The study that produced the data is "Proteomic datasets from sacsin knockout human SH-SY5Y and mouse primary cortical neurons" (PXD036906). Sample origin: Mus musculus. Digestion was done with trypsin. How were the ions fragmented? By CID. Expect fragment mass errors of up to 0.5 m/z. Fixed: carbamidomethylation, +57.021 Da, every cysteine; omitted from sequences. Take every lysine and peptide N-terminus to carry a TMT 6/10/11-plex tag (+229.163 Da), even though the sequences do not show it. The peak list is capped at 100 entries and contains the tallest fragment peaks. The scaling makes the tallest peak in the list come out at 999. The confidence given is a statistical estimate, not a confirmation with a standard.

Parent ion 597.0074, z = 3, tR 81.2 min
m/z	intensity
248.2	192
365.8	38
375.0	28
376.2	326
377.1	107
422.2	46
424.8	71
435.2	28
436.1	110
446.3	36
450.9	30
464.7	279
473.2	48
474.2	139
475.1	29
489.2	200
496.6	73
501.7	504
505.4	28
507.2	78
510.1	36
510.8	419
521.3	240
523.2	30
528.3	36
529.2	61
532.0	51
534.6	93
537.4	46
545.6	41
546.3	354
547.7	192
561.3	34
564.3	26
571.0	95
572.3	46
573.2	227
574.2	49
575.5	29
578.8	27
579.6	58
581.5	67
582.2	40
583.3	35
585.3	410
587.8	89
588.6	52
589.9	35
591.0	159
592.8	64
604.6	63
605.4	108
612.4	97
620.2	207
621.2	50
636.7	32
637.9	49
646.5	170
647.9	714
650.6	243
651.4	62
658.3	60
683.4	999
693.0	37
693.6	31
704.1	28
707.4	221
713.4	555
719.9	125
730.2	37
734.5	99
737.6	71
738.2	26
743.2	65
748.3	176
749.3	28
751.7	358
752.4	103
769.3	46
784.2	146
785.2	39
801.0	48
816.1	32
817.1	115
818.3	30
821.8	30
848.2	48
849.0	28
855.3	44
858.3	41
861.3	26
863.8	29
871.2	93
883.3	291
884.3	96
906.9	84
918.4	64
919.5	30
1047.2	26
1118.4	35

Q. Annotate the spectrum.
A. 376.2 y1+, 377.1 y1+ M+1, 436.1 b5++, 464.7 b6++, 474.2 b2+, 475.1 b2+ M+1, 489.2 y2+, 521.3 b7++, 528.3 y7++, 585.3 b8++ or y8++, 591.0 precursor-H2O+++, 620.2 y3+, 650.6 b9++, 658.3 y9++, 707.4 b10++, 748.3 y4+, 749.3 y4+ M+1, 861.3 y5+, 871.2 b5+, 918.4 y6+, 919.5 y6+ M+1

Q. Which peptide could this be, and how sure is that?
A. EDFLHGLQMLK, probability 99%

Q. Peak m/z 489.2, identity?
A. m/z 489.2 corresponds to y2+, i.e. the last 2 residues (LK), charge 1+.

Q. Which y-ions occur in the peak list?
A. y1, y2, y3, y4, y5, y6, y7 and y9.

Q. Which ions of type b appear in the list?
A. b2, b5, b6, b7, b9 and b10.

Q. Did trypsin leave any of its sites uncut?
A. None present.